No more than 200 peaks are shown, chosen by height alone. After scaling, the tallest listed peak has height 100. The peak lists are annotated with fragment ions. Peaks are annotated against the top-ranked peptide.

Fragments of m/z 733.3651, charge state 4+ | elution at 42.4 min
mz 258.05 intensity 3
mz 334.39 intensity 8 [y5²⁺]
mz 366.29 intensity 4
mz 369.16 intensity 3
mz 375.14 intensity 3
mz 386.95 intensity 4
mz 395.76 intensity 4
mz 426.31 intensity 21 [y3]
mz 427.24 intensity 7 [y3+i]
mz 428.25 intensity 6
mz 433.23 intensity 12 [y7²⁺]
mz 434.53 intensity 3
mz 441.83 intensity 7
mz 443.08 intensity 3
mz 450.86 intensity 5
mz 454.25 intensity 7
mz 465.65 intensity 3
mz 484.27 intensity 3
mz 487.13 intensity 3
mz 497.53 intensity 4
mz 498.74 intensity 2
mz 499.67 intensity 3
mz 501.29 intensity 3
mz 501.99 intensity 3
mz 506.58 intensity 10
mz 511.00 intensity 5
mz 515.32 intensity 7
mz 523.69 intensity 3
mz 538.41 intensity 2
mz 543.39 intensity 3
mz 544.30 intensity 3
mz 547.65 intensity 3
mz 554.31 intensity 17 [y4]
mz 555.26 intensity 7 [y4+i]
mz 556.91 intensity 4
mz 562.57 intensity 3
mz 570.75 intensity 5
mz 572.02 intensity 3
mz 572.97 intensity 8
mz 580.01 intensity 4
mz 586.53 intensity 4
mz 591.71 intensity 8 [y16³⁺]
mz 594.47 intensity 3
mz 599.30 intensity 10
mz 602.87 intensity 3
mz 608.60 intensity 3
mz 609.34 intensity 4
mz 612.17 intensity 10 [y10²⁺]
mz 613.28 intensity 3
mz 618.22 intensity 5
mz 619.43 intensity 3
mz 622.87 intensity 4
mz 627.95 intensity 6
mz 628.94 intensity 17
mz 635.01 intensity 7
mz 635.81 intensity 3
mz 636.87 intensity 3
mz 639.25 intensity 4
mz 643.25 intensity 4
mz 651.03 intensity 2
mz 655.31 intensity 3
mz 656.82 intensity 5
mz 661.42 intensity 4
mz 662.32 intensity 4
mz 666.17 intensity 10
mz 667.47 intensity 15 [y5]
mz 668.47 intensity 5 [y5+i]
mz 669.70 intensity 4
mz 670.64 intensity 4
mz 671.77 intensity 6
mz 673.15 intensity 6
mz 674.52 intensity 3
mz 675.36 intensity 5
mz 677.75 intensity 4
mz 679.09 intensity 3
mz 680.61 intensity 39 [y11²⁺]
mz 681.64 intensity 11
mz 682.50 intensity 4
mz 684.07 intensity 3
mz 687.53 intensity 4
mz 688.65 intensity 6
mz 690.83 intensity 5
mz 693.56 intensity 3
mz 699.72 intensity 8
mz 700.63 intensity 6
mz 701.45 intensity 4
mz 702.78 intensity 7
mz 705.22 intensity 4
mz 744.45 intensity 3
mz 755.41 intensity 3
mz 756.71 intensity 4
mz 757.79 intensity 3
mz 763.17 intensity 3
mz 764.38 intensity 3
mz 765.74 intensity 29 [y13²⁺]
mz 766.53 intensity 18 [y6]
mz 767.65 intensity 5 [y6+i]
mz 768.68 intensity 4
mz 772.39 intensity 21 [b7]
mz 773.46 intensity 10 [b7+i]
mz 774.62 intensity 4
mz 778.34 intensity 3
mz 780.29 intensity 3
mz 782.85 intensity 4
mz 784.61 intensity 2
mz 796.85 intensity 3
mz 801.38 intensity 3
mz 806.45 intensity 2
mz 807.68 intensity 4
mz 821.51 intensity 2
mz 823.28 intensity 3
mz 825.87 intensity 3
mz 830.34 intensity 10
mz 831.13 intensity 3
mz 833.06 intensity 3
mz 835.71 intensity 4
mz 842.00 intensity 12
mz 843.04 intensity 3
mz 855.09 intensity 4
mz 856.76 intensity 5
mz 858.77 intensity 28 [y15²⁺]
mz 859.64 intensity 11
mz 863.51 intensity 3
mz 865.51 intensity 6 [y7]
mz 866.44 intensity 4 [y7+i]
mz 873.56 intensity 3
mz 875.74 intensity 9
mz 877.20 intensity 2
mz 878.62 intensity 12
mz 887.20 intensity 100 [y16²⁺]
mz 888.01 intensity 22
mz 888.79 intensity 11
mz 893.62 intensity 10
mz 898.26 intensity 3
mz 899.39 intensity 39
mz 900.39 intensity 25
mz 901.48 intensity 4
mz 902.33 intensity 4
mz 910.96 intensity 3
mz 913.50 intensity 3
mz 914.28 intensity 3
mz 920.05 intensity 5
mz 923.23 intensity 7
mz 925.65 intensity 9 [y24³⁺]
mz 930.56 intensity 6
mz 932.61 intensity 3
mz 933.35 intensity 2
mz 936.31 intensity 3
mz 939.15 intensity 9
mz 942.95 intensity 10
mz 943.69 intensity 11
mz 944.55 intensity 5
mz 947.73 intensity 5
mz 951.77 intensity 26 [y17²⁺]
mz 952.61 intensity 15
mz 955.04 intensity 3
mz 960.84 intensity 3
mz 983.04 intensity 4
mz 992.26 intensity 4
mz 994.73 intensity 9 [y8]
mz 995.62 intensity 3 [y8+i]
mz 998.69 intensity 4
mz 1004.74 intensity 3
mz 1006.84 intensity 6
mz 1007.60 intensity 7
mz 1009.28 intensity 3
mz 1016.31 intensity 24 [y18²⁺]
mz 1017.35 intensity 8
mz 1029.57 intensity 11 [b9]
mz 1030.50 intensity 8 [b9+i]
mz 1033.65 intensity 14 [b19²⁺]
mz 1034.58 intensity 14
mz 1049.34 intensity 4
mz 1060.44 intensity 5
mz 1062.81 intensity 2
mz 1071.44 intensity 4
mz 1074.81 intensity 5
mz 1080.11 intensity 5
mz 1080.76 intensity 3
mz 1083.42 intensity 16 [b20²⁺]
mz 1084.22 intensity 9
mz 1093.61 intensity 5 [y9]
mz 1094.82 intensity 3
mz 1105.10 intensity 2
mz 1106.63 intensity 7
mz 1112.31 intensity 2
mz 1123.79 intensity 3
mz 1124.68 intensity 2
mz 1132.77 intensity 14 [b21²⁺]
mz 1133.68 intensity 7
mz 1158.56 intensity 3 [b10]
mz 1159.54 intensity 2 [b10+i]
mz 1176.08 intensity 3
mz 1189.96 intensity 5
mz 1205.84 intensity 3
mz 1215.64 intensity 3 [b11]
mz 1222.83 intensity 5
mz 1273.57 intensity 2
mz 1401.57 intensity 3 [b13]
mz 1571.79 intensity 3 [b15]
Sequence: VGDRNTEQEEGGEAVHEVEVVIKHNR (0.99)
Modified residues: none | Elemental formula: C121H196N40O45 | Calculated monoisotopic mass: 2929.4278 Da | Mass error: +1.2 ppm | Intensity explained: 38% | Bonds covered: 16 of 25 | Neutral mass: 2929.431 Da

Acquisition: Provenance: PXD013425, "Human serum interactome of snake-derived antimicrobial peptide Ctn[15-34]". Material from Homo sapiens was analysed. For digestion, trypsin was used. Instrument and fragmentation method: LTQ Orbitrap Velos, CID. Low-resolution MS/MS; allow 0.5 m/z on fragment masses.